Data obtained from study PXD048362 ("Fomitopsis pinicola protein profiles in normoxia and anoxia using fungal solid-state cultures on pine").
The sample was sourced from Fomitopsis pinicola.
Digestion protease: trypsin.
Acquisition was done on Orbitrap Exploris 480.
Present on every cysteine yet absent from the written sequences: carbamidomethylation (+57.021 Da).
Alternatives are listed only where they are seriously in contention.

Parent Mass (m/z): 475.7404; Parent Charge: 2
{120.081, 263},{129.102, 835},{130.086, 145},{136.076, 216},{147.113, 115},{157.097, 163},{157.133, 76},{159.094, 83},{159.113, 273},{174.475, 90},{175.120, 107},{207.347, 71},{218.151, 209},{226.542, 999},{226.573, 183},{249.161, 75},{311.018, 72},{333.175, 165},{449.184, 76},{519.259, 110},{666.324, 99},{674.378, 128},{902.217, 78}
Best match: GVQFWDAK
Certainty: 99%
Chemical formula: C45H63N11O12 | Monoisotopic mass: 949.4658 Da | Precursor error: +0.5 ppm | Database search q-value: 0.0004 | Order taken from the database: G1-V2
Peaks accounted for:
ion	m/z
a2	129.10
F immonium	120.08
y2	218.15
y3	333.18
b2	157.10
y1-NH3	130.09
y1	147.11
y4	519.26
y5	666.32
W immonium	159.09
FWD internal	449.18